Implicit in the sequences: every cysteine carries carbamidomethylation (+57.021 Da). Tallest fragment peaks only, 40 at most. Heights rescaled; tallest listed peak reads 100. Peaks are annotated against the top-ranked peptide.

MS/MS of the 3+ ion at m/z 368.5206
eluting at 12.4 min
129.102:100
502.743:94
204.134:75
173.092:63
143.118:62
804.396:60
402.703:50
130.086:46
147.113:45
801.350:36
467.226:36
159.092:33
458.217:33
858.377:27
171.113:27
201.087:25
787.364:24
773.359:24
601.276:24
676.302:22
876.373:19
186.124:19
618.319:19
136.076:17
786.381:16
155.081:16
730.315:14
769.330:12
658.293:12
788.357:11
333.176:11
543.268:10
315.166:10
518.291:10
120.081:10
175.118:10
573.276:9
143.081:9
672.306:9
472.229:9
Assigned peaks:
129.102: y1-H2O
130.086: y1-NH3
143.118: a2
147.113: y1
159.092: imm. W
171.113: b2
173.092: AE-CO internal
186.124: y2-H2O
201.087: AE internal
204.134: y2
315.166: y3-H2O
333.176: y3
402.703: y6++
458.217: y7-H2O++
467.226: y7++
472.229: EWR internal
502.743: y8++
543.268: AEWR internal
601.276: EWRE internal
618.319: y5
786.381: y6-H2O
804.396: y6
Assignment: VAEWREEGK, 99%
Modified residues: none; Calculated mass: 1102.5407 Da; Bonds covered: 7 of 8; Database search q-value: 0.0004; From protein: RuvB-like 2 (RUVBL2, Q9Y230); Position in protein: 280-288; Organism: Homo sapiens; Residues whose order the peaks leave open: R5-E6

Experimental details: Sample source (organism): Homo sapiens. The digest was prepared with trypsin. Spectra from Orbitrap Exploris 480, fragmentation method HCD.